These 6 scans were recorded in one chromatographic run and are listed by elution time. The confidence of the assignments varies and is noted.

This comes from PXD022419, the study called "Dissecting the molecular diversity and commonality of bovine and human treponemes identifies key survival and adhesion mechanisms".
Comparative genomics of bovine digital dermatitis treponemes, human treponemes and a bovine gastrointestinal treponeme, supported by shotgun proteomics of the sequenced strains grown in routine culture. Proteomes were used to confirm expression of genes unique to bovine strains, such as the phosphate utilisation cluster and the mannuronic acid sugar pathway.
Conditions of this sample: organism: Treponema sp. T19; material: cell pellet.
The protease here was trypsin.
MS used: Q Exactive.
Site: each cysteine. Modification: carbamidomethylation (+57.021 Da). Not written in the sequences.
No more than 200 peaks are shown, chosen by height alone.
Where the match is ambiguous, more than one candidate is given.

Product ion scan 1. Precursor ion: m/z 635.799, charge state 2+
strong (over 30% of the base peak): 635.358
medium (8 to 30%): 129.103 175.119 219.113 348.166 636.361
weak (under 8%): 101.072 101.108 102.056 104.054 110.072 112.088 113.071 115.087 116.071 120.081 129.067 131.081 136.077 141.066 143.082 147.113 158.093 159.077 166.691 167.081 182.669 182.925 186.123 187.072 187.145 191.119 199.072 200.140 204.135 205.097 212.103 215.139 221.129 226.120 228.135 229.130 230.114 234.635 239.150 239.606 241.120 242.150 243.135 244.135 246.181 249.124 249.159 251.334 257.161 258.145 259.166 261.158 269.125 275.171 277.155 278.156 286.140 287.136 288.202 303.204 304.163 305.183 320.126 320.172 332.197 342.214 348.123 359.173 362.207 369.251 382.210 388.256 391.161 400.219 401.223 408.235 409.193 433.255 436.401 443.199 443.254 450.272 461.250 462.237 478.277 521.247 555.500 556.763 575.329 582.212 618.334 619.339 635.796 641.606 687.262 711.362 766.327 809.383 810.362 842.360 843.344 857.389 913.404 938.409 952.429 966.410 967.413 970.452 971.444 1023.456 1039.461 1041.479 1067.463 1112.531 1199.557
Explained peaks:
* 101.11 = K immonium
* 102.06 = E immonium
* 129.10 = y1-H2O
* 131.08 = a2
* 141.07 = b2-H2O
* 147.11 = y1
* 159.08 = b2
* 186.12 = y2-H2O
* 204.14 = y2
* 212.10 = b3-H2O
* 230.11 = b3
* 287.14 = SAAG internal
* 305.18 = y3
* 521.25 = y11^2
* 556.76 = y12^2
* 582.21 = b7
* 618.33 = y6
* 619.34 = y6 13C
* 635.80 = precursor^2
* 766.33 = b9
* 952.43 = y10-H2O
* 966.41 = b11
* 967.41 = b11 13C
* 970.45 = y10
* 1023.46 = y11-H2O
* 1041.48 = y11
* 1067.46 = b12
* 1112.53 = y12
* 1199.56 = y13
Proposed sequence: ASAAGSDALAETGK plus a sodium ion in place of a proton (+21.982 Da), site not determined
Match probability: 90%
Alternatives: none found

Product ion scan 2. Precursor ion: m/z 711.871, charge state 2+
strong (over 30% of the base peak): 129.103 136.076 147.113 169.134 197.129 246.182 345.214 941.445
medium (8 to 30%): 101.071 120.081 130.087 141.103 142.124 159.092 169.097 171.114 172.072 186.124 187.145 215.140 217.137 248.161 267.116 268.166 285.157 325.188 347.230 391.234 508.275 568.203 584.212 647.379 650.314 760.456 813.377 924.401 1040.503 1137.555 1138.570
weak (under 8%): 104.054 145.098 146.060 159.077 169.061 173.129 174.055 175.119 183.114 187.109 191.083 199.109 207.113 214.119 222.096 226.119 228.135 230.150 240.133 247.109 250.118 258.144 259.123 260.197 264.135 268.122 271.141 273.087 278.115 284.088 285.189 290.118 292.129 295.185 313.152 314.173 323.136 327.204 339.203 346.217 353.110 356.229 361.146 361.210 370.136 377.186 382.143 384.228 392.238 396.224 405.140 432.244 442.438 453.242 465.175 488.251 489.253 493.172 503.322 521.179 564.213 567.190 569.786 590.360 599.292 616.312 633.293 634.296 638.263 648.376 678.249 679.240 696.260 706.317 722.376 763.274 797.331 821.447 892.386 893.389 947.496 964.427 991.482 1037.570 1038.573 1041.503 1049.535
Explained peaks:
* 101.07 = Q immonium
* 129.10 = y1-H2O
* 130.09 = y1-NH3
* 136.08 = Y immonium
* 147.11 = y1
* 159.09 = W immonium
* 187.15 = a2
* 197.13 = b2-H2O
* 215.14 = b2
* 246.18 = y2
* 268.17 = b3-H2O
* 325.19 = PVQ internal
* 361.21 = y3
* 396.22 = APVQ internal
* 405.14 = W[+31.9898]AD internal
* 432.24 = y4
* 488.25 = PVQY internal
* 568.20 = YW[+31.9898]AD internal
* 633.29 = y5-NH3
* 634.30 = y5-NH3 13C
* 650.31 = y5
* 706.32 = PVQYW[+31.9898] internal
* 813.38 = y6
* 924.40 = y7-NH3
* 941.45 = y7
* 991.48 = b8
* 1040.50 = y8
* 1041.50 = y8 13C
* 1137.56 = y9
Proposed sequence: ITAPVQYW[+31.9898]ADVK
Match probability: 90%
Alternatives: none found
PTMs: dioxidation on W8
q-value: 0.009
Order not fixed by the main ion series: I1-T2

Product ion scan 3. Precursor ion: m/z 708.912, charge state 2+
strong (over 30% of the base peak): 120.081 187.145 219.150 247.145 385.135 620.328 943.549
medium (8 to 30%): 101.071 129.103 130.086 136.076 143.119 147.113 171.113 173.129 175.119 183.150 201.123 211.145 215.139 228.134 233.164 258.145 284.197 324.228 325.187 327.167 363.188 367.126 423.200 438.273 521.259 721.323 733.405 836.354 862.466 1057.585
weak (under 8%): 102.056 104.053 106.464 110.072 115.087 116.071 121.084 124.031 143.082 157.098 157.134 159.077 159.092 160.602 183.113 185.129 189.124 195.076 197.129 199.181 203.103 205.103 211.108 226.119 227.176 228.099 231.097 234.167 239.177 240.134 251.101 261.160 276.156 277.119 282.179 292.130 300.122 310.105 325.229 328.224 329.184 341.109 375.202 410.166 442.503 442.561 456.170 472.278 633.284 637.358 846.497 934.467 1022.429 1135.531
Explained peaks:
* 102.06 = E immonium
* 120.08 = F immonium
* 121.08 = F immonium 13C
* 129.10 = y1-H2O
* 130.09 = y1-NH3
* 147.11 = y1
* 157.10 = VG internal
* 159.08 = GT internal
* 183.15 = PL-CO internal
* 199.18 = LI-CO internal
* 211.15 = PL internal
* 219.15 = a2
* 227.18 = LI internal
* 228.13 = IN internal
* 233.16 = FI-CO internal
* 234.17 = FI-CO internal 13C
* 247.15 = b2
* 258.15 = y2-H2O
* 261.16 = FI internal
* 276.16 = y2
* 324.23 = PLI internal
* 325.19 = INP internal
* 325.23 = PLI internal 13C
* 363.19 = y3
* 375.20 = FIN internal
* 438.27 = INPL internal
* 472.28 = y9^2
* 521.26 = y5
* 620.33 = y6
* 733.41 = y7
* 846.50 = y8
* 943.55 = y9
* 1057.59 = y10
Proposed sequence: VFINPLIVGTSEK
Match probability: 99%
Alternatives: none found
PTMs: none
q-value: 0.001
Order not fixed by the main ion series: V1-F2, G9-T10

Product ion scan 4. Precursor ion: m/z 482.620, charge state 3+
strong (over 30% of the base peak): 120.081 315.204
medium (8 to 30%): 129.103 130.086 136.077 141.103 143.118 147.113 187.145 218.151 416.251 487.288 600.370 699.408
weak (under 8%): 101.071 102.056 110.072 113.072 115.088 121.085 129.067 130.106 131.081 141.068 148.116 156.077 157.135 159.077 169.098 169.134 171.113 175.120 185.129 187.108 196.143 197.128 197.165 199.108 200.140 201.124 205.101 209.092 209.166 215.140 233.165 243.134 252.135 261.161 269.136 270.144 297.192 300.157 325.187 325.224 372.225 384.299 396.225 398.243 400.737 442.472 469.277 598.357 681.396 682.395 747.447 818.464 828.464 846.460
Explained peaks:
* 102.06 = E immonium
* 120.08 = F immonium
* 121.09 = F immonium 13C
* 129.10 = y1-H2O
* 130.09 = y1-NH3
* 130.11 = y1-H2O 13C
* 131.08 = GT-CO internal
* 141.07 = GT-H2O internal
* 141.10 = b3-H2O^2
* 143.12 = LG-CO internal
* 147.11 = y1
* 148.12 = y1 13C
* 157.14 = LA-CO internal
* 159.08 = GT internal
* 169.10 = PA internal
* 171.11 = LG internal
* 185.13 = LA internal
* 199.11 = TP internal
* 200.14 = y2-H2O
* 201.12 = y2-NH3
* 215.14 = IE-CO internal
* 218.15 = y2
* 233.17 = FL-CO internal
* 243.13 = IE internal
* 252.14 = ATP-H2O internal
* 261.16 = FL internal
* 270.14 = ATP internal
* 297.19 = y3-H2O
* 300.16 = GIE internal
* 315.20 = y3
* 398.24 = y4-H2O
* 416.25 = y4
* 469.28 = y5-H2O
* 487.29 = y5
* 598.36 = b6
* 600.37 = y6
* 681.40 = b7-H2O
* 682.40 = b7-H2O 13C
* 699.41 = b7
* 747.45 = y7
* 828.46 = b8-H2O
Proposed sequence: KLGIEGTFLATPAK
Match probability: 75%
Alternatives: another sequence or form (prob. 25%)

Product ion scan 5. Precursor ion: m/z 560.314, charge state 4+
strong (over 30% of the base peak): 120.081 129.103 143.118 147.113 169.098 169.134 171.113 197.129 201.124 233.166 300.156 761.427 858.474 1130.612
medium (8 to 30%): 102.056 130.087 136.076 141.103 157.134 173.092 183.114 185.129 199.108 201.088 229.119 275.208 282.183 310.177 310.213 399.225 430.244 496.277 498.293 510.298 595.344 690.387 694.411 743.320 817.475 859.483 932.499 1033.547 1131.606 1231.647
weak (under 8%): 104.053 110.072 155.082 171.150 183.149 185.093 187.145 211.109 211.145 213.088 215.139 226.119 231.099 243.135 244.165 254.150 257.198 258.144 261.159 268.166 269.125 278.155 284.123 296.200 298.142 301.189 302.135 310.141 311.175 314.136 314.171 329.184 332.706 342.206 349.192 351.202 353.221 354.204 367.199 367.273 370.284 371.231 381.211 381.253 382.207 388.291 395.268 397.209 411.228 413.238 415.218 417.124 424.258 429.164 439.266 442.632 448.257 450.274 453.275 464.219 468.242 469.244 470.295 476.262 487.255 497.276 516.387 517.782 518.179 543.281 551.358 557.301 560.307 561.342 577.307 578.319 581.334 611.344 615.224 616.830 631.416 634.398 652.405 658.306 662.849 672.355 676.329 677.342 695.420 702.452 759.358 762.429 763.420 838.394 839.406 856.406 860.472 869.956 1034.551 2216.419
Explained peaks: none
Proposed sequence: not identified

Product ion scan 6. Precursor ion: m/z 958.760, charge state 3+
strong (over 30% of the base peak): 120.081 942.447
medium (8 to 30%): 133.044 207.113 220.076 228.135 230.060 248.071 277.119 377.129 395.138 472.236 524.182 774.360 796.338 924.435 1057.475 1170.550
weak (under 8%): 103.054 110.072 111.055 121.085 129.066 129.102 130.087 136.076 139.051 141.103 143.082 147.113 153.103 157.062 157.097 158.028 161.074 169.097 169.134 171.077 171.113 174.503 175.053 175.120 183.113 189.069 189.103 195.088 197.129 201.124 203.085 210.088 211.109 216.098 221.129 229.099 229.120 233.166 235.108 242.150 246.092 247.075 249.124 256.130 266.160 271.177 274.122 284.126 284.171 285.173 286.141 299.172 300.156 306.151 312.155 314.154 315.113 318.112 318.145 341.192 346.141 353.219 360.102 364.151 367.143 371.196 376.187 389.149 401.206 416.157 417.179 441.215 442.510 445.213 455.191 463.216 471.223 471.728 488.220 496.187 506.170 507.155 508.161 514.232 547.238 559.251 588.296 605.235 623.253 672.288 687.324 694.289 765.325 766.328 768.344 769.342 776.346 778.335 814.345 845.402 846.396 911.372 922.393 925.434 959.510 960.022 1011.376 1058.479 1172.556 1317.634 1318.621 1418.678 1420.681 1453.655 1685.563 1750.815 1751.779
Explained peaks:
* 110.07 = H immonium
* 120.08 = F immonium
* 121.09 = F immonium 13C
* 129.10 = y1-H2O
* 130.09 = y1-NH3
* 133.04 = a1
* 141.10 = PA-CO internal
* 143.08 = AA internal
* 147.11 = y1
* 161.07 = GM-CO internal
* 169.10 = PA internal
* 171.11 = VA internal
* 189.07 = GM internal
* 195.09 = GH internal
* 201.12 = EV-CO internal
* 203.09 = AM internal
* 207.11 = SF-CO internal
* 211.11 = EV-H2O internal
* 216.10 = SQ internal
* 220.08 = a2
* 221.13 = TF-CO internal
* 229.12 = EV internal
* 230.06 = b2-H2O
* 235.11 = SF internal
* 242.15 = VAA internal
* 246.09 = GMG internal
* 247.08 = MD internal
* 248.07 = b2
* 249.12 = TF internal
* 256.13 = PAS internal
* 266.16 = y2-H2O
* 274.12 = AAM internal
* 277.12 = FE internal
* 284.13 = DPA internal
* 284.17 = y2
* 285.17 = y2 13C
* 286.14 = DLG internal
* 300.16 = EVA internal
* 318.11 = AMD internal
* 341.19 = y3
* 346.14 = SFE-H2O internal
* 364.15 = SFE internal
* 367.14 = a3
* 371.20 = EVAA internal
* 376.19 = FEV internal
* 377.13 = b3-H2O
* 389.15 = AAMD internal
* 395.14 = b3
* 417.18 = MDLG internal
* 463.22 = y9-NH3^2
* 471.22 = PASSQ internal
* 471.73 = y9^2
* 472.24 = y4
* 496.19 = a4
* 506.17 = b4-H2O
* 524.18 = b4
* 605.24 = b5-H2O
* 623.25 = b5
* 687.32 = y6
* 694.29 = b6
* 765.33 = b7
* 766.33 = b7 13C
* 774.36 = y7
* 845.40 = y8
* 924.44 = y9-H2O
* 925.43 = y9-H2O 13C
* 942.45 = y9
* 1057.48 = y10
* 1058.48 = y10 13C
* 1170.55 = y11
* 1317.63 = y12
* 1418.68 = y13
Proposed sequence: CSFEVAAMDLGMGSTFLDPASSQMGHK
Match probability: 75%
Alternatives: another sequence or form (prob. 25%)